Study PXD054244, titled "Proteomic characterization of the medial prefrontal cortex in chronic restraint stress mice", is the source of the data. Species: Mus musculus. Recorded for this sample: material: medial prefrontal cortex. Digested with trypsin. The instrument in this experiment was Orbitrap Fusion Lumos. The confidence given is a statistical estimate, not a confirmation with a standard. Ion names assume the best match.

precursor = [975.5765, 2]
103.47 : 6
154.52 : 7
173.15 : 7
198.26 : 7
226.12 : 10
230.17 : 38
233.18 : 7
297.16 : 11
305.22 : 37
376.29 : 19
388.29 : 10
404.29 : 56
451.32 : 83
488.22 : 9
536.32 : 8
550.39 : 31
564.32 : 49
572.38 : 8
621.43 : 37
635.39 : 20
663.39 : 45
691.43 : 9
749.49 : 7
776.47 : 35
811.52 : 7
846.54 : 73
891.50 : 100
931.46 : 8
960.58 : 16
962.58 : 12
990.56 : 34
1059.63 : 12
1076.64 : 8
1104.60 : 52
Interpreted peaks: 451.32 -> y1+, 550.39 -> y2+, 621.43 -> y3+, 749.49 -> y4+, 846.54 -> y5+, 960.58 -> y6+, 404.29 -> b1+, 564.32 -> b2+, 663.39 -> b3+, 776.47 -> b4+, 891.50 -> b5+, 990.56 -> b6+, 1104.60 -> b7+, 376.29 -> a1+, 536.32 -> a2+, 635.39 -> a3+, 226.12 -> internal PQ, 297.16 -> internal PQA, 488.22 -> internal C(cam)VLD, 305.22 -> cleaved tag
Peptide matches:
1) (tmtpro)-VC(cam)VLDVNPQAVK(tmtpro) (secure)
Modified residues: a TMTpro tag on the N-terminus, carbamidomethylation on C2 and a TMTpro tag on K12 | Chemical formula: C74[13C]14H150N18[15N]4O24S | Precursor error: +6.1 ppm